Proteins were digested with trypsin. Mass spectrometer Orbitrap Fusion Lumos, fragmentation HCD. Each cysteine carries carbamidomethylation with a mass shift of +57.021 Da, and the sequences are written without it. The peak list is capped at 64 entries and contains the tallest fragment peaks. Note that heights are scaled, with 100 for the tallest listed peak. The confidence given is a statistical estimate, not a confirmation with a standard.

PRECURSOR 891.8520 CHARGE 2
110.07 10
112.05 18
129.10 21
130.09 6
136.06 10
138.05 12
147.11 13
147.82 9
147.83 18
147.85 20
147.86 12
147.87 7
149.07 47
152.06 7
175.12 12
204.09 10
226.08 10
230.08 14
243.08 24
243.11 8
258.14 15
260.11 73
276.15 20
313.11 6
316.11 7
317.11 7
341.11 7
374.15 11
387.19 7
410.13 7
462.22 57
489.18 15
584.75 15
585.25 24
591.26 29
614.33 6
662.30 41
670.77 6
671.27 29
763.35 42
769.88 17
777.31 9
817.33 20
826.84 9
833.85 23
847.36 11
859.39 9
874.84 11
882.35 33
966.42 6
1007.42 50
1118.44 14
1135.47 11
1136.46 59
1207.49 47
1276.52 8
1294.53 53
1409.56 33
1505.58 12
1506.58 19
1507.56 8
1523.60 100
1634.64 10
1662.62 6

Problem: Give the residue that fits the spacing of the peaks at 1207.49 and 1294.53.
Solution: The two peaks differ by 87.04; this matches serine (S), residue mass 87.03.

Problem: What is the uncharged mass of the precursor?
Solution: The m/z less the proton mass (1.00728), all multiplied by 2, is 1781.689 Da.

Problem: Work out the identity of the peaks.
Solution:
y1 +K 147.11
y2 +E 276.15
y4 +GE 462.22
y5 +E 591.26
y6 +A 662.30
y7 +T 763.35
y9 +N(+0.98)E 1007.42
y10 +E 1136.46
y11 +A 1207.49
y12 +S 1294.53
y13 +D 1409.56
y14 +N 1523.60
b2 +MQ 260.11
b3 +N 374.15
b4 +D 489.18
y1-H2O 129.10
y1-NH3 130.09
y2-H2O 258.14
y3-H2O 387.19
y10-H2O 1118.44
y12-H2O 1276.52
y14-H2O 1505.58
y14-NH3 1506.58
y15-NH3 1634.64
y15-H2O(2+) 817.33
b2-NH3 243.08
int ND 230.08
int QN 243.11
int AEN(+0.98) 316.11
int NDS 317.11

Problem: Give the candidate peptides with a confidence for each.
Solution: MQNDSAEN(+0.98)ETAEGEEK
Assignment confidence: 95%